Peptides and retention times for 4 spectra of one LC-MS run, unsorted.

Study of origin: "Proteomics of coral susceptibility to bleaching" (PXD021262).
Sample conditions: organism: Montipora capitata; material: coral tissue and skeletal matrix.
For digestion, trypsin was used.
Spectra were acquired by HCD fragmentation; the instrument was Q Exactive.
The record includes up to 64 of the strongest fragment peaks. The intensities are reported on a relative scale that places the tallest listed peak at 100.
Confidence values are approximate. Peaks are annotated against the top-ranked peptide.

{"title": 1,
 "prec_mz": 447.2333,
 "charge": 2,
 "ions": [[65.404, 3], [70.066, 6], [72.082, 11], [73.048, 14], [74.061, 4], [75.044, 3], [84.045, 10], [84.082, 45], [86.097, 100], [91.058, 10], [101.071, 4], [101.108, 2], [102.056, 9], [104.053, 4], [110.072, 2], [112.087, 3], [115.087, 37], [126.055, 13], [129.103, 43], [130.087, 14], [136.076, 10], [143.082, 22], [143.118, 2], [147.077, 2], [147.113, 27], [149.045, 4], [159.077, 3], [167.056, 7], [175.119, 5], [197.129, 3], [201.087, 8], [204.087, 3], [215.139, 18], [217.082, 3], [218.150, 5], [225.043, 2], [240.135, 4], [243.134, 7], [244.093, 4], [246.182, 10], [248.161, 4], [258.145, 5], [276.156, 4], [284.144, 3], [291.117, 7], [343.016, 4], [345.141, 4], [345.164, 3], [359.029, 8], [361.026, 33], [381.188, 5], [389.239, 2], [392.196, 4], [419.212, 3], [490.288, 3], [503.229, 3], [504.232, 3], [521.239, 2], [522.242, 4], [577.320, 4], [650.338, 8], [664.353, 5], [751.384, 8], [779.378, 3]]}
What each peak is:
147.11 → y1+ +K
276.16 → y2+ +E
389.24 → y3+ +L
490.29 → y4+ +T
577.32 → y5+ +S
664.35 → y6+ +S
751.38 → y7+ +S
143.08 → b2+ +AA
129.10 → y1-H2O+
130.09 → y1-NH3+
258.15 → y2-H2O+
115.09 → a2+
74.06 → imm(T)
84.05 → imm(E-H2O)
84.08 → imm(K-NH3)
86.10 → imm(L/I)
101.11 → imm(K)
102.06 → imm(E)
Suggested sequence: AASSSTLEK
Confidence: secure, 99%
Recorded at 23.6 min

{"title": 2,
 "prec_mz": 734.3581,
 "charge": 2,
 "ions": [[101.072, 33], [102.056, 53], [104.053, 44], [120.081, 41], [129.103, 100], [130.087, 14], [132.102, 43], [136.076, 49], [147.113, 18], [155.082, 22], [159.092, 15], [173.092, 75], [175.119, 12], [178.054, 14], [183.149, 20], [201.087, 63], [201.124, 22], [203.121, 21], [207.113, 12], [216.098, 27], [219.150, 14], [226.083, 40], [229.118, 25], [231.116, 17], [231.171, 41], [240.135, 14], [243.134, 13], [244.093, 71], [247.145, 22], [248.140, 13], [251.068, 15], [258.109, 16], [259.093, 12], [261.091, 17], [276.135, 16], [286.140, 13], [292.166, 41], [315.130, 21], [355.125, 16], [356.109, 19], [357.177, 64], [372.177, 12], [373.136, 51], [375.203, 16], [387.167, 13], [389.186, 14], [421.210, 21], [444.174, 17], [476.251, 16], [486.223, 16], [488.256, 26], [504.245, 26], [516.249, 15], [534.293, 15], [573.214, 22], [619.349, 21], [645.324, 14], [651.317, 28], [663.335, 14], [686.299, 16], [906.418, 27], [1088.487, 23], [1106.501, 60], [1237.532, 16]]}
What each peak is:
132.10 → y1+ +L
231.17 → y2+ +V
619.35 → y5+ +KEM
201.09 → b2+ +AE
315.13 → b3+ +N
444.17 → b4+ +E
573.21 → b5+ +E
686.30 → b6+ +I
1106.50 → b9+ +YKE
1237.53 → b10+ +M
1088.49 → b9-H2O+
173.09 → a2+
355.13 → int. ENE-H2O
372.18 → int. EEI
373.14 → int. ENE
389.19 → int. KEM
421.21 → int. YKE
486.22 → int. NEEI
488.26 → int. KEMV
534.29 → int. EIYK
102.06 → imm(E)
104.05 → imm(M)
136.08 → imm(Y)
Suggested sequence: AENEEIYKEMVL
Confidence: secure, 99%
Recorded at 81.8 min

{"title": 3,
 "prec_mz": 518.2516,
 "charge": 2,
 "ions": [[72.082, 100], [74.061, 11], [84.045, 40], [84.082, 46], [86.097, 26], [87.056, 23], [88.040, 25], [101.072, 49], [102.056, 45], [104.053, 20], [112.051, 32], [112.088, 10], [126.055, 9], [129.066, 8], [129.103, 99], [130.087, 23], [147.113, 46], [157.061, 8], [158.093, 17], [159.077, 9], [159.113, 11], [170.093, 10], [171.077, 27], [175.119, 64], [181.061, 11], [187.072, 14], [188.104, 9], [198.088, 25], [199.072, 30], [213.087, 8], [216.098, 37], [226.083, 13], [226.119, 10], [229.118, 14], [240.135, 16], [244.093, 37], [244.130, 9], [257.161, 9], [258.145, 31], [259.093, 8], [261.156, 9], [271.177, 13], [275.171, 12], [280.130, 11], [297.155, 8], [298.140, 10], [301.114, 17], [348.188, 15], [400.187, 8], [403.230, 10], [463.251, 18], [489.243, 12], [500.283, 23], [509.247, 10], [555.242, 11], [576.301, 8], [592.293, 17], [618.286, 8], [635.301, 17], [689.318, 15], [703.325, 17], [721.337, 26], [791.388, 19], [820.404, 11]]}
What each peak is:
147.11 → y1+ +K
275.17 → y2+ +Q
463.25 → y4+ +ST
592.29 → y5+ +E
721.34 → y6+ +E
820.40 → y7+ +V
216.10 → b2+ +QS
129.10 → y1-H2O+
130.09 → y1-NH3+
257.16 → y2-H2O+
258.15 → y2-NH3+
703.33 → y6-H2O+
198.09 → b2-H2O+
199.07 → b2-NH3+
297.16 → b3-H2O+
298.14 → b3-NH3+
555.24 → b5-H2O+
101.07 → a1+
188.10 → a2+
509.25 → p-H2O++
72.08 → imm(V)
74.06 → imm(T)
84.05 → imm(E-H2O)
84.08 → imm(K-NH3)
102.06 → imm(E)
Suggested sequence: QSVEESTQK
Confidence: secure, 99%
Recorded at 21.3 min

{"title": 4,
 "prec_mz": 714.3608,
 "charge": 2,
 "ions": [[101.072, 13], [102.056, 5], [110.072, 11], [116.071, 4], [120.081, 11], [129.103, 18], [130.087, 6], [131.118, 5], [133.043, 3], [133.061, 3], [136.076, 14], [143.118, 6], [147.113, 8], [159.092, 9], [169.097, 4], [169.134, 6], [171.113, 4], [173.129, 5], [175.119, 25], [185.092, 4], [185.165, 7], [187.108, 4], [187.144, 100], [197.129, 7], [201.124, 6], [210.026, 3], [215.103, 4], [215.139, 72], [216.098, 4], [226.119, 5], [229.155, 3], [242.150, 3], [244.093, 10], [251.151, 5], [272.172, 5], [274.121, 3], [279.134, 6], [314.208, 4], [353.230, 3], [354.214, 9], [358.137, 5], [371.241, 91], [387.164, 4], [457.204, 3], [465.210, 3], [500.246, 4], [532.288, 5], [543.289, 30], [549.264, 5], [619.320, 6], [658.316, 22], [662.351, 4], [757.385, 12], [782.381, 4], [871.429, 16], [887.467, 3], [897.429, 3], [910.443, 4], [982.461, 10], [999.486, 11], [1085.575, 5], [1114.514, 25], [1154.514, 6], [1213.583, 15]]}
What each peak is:
175.12 → y1+ +R
371.24 → y3+ +PV
543.29 → y5+ +GD
658.32 → y6+ +D
757.39 → y7+ +V
871.43 → y8+ +N
999.49 → y9+ +Q
500.25 → y9++
1114.51 → y10+ +D
1213.58 → y11+ +V
215.14 → b2+ +TL
314.21 → b3+ +V
353.23 → y3-H2O+
354.21 → y3-NH3+
982.46 → y9-NH3+
197.13 → b2-H2O+
187.14 → a2+
187.11 → int. VD-CO
215.10 → int. VD
216.10 → int. DQ-CO
244.09 → int. DQ
358.14 → int. DQN
457.20 → int. VDQN
101.07 → imm(Q)
Suggested sequence: TLVDQNVDGDPVR
Confidence: secure, 99%
Recorded at 53.8 min